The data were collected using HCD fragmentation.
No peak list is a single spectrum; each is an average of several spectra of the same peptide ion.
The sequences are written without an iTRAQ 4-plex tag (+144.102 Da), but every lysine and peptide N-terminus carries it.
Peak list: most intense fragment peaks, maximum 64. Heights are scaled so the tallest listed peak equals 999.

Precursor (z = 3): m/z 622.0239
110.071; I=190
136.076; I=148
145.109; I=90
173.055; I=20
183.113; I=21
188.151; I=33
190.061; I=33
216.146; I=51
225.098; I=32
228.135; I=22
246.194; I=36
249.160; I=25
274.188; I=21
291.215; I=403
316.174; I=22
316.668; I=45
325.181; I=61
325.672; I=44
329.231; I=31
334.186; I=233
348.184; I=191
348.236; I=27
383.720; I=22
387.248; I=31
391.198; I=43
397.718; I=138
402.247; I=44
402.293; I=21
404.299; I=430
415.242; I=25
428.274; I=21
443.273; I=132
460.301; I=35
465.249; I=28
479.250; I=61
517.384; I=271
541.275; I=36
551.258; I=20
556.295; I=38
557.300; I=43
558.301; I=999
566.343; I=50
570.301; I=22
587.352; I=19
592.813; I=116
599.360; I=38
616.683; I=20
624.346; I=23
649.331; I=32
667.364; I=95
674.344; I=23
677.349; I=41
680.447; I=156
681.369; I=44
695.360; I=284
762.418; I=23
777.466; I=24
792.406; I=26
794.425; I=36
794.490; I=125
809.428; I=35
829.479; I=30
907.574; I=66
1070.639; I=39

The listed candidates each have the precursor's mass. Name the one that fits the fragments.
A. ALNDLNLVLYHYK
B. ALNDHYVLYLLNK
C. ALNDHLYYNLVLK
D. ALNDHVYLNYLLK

Candidate D, ALNDHVYLNYLLK. The number of matched b and y ions is 5 for A, 10 for B, 9 for C and 18 for D.

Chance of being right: 0.99
Ion assignments: 291.215 (y1 +K), 404.299 (y2 +L), 517.384 (y3 +L), 680.447 (y4 +Y), 794.490 (y5 +N), 907.574 (y6 +L), 1070.639 (y7 +Y), 216.146 (b1 +A), 329.231 (b2 +L), 443.273 (b3 +N), 558.301 (b4 +D), 695.360 (b5 +H), 348.184 (b5^2), 794.425 (b6 +V), 397.718 (b6^2), 479.250 (b7^2 +Y), 592.813 (b9^2 +LN), 674.344 (b10^2 +Y), 274.188 (y1-NH3), 777.466 (y5-NH3), 541.275 (b4-NH3), 677.349 (b5-H2O), 188.151 (a1), 667.364 (a5), 228.135 (internal-LN), 391.198 (internal-YLN), 110.071 (imm(H)), 136.076 (imm(Y)), 145.109 (cleaved tag)